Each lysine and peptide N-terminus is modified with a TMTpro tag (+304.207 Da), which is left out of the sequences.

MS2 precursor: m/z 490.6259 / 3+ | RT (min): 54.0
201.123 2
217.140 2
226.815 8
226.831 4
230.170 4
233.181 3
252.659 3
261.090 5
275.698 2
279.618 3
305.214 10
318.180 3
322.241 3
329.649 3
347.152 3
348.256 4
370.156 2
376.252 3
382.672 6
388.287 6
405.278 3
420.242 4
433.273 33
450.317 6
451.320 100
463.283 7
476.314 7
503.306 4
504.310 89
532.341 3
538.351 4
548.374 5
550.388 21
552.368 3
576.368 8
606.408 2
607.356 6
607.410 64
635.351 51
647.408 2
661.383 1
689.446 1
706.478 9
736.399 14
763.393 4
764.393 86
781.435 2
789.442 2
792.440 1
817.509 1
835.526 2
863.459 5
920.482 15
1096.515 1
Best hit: QAMEVGVK
Estimated probability: 99%
Modifications: only the fixed ones | Elemental formula: C52[13C]14H114N12[15N]4O18S | Share of listed intensity explained: 82% | Bond coverage: 7 of 7 | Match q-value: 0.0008 | Order not shown by the fragments: none
Annotation: 261.09: int ME, 275.70: y2(2+), 305.21: intact tag, 405.28: a1, 433.27: b1, 451.32: y1, 476.31: a2, 504.31: b2, 550.39: y2, 607.36: a3, 607.41: y3, 635.35: b3, 689.45: y4-NH3, 706.48: y4, 736.40: a4, 764.39: b4, 817.51: y5-H2O, 835.53: y5, 863.46: b5, 920.48: b6

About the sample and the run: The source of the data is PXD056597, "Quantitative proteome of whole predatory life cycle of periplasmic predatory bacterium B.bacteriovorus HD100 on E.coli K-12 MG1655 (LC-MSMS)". The sample was obtained from Bdellovibrio bacteriovorus HD100. Sample conditions: strain: HD100 and K-12 MG1655; material: cell pellet; genotype: wild type; medium: Ca/HEPES buffer. For digestion, trypsin was used. Note that the instrument was Orbitrap Fusion Lumos.